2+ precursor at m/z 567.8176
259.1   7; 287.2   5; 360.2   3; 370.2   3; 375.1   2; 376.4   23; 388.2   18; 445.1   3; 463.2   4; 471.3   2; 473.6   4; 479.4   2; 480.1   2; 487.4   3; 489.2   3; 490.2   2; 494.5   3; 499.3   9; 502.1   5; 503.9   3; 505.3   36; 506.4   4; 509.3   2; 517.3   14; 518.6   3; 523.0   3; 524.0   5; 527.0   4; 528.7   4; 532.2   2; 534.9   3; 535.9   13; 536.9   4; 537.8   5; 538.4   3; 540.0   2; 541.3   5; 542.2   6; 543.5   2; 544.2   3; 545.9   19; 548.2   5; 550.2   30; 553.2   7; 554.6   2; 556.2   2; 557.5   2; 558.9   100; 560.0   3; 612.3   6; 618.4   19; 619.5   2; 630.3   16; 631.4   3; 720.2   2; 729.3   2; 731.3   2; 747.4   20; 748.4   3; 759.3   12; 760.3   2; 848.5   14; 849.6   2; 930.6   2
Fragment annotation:
p-H2O++: 558.9
y2+: 505.3
y1+: 376.4
y4+: 747.4
y3+: 618.4
b3+: 388.2
b5+: 630.3
b4+: 517.3
y5+: 848.5
b6+: 759.3
b4-H2O+: 499.3
a2+: 259.1
b5-H2O+: 612.3
b2+: 287.2
y2+ isotope: 506.4
a3+: 360.2
b3-H2O+: 370.2
a4+: 489.2
y4+ isotope: 748.4
b5+ isotope: 631.4
y2-H2O+: 487.4
b6+ isotope: 760.3
a6+: 731.3
y4-H2O+: 729.3
y3+ isotope: 619.5
y5+ isotope: 849.6
Proposed peptide: (+42.01)-MLTELEK(+229.16) - 0.99
Modifications: acetylation on the N-terminus and a TMT 6/10/11-plex tag on K7; Theoretical neutral mass: 1133.6205 Da; Matched intensity: 66%; Backbone bonds with an ion: 5 of 6; Protein's organism: Homo sapiens; Residues whose order the peaks leave open: M1-L2

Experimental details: This one is from Homo sapiens. Experimental condition: material: bronchoalveolar lavage fluid supernatant; mixed groups: active TB pretreatment and end of treatment in one TMT set; extract: albumin and IgG depleted, C18 StageTip fractionated peptides; fraction: fraction 1. Digestion enzyme: trypsin. Spectra from Orbitrap Fusion Lumos, fragmentation method CID. Expect fragment mass errors of up to 0.5 m/z.